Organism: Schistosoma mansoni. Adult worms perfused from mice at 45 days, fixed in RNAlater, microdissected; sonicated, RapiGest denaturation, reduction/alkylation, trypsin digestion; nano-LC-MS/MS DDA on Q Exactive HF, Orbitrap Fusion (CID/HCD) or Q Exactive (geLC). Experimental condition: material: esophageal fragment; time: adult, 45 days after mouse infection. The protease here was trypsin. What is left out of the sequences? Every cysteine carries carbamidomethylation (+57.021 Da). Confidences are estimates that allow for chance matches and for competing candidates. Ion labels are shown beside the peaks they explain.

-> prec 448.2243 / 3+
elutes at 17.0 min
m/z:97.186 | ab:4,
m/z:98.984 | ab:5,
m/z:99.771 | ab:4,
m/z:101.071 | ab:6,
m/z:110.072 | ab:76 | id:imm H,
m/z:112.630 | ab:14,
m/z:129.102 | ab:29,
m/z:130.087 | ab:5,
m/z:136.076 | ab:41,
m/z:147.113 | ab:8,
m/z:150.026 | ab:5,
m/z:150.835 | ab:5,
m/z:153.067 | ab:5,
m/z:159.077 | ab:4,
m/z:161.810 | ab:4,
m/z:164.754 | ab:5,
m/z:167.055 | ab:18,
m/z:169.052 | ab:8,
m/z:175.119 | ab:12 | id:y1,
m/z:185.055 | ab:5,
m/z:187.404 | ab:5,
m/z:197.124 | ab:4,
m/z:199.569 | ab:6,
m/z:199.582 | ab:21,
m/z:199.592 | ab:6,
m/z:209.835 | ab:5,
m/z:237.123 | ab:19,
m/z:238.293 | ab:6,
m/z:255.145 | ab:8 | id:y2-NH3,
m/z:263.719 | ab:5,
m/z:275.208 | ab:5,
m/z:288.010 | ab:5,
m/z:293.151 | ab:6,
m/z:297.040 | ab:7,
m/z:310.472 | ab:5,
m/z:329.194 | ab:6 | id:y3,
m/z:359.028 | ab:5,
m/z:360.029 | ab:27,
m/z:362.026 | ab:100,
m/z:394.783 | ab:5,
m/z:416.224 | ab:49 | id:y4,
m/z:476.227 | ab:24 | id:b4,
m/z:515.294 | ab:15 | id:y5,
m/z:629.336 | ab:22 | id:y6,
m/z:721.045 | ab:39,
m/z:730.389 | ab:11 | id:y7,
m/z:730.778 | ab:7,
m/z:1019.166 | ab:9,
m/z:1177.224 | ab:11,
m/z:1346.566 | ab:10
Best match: RTMSHTNVSGPR [0.90]
Theoretical neutral mass: 1341.6572 Da; Precursor mass error: -4.5 ppm; Explained intensity: 31%; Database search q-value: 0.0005